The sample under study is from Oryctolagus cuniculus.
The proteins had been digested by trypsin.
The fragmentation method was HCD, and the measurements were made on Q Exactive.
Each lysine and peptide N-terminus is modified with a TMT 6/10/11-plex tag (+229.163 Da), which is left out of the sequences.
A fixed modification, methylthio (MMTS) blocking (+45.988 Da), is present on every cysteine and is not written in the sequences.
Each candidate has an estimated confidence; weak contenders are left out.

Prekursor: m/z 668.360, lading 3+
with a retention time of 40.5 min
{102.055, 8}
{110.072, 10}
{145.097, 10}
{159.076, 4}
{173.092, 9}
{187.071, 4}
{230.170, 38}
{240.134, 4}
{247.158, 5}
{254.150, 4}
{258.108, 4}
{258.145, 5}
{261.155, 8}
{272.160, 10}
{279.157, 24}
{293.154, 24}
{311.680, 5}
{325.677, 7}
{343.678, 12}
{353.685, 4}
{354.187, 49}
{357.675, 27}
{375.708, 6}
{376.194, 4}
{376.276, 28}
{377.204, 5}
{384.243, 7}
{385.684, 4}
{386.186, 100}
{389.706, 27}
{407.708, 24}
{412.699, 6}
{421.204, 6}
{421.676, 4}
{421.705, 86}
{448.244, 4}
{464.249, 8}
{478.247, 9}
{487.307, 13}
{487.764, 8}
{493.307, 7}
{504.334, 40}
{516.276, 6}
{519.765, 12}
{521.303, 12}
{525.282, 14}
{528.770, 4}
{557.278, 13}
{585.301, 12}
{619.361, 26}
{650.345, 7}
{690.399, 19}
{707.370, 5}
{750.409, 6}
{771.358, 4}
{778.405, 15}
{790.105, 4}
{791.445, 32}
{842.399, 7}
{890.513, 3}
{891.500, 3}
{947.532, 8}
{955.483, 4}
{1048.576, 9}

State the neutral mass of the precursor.
Evaluating 3 × (m/z − 1.00728) gives 2002.058 Da.

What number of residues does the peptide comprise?
The peptide is 15 residues long.

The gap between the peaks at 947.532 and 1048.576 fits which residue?
Measured gap 101.044 versus residue mass 101.048: a match to threonine (T).

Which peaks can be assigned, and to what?
376.28 (y1) | 504.33 (y2) | 619.36 (y3) | 690.40 (y4) | 791.45 (y5) | 890.51 (y6) | 947.53 (y7) | 1048.58 (y8) | 377.20 (b1) | 448.24 (b2) | 585.30 (b3) | 293.15 (b3++) | 357.68 (b4++) | 771.36 (b5) | 386.19 (b5++) | 842.40 (b6) | 421.71 (b6++) | 955.48 (b7) | 478.25 (b7++) | 528.77 (b8++) | 557.28 (b9++) | 487.31 (y2-NH3) | 384.24 (b2-CH4SO) | 521.30 (b3-CH4SO) | 650.35 (b4-CH4SO) | 707.37 (b5-CH4SO) | 778.41 (b6-CH4SO) | 412.70 (b6-H2O++) | 519.77 (b8-H2O++) | 145.10 (int. TA-CO) | 159.08 (int. TG) | 173.09 (int. TA) | 187.07 (int. EG) | 240.13 (int. TGV-H2O) | 254.15 (int. LTG-H2O) | 258.11 (int. EGA) | 258.15 (int. TGV) | 272.16 (int. LTG) | 102.06 (E immonium) | 110.07 (H immonium) | 230.17 (tag ion)

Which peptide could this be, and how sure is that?
M[Oxidation]AHEGALTGVTADQK
Confidence: near certain, 99%
Alternatives: nothing close

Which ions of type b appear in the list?
b1, b2, b3, b4, b5, b6, b7, b8 and b9.

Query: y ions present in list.
y1, y2, y3, y4, y5, y6, y7 and y8.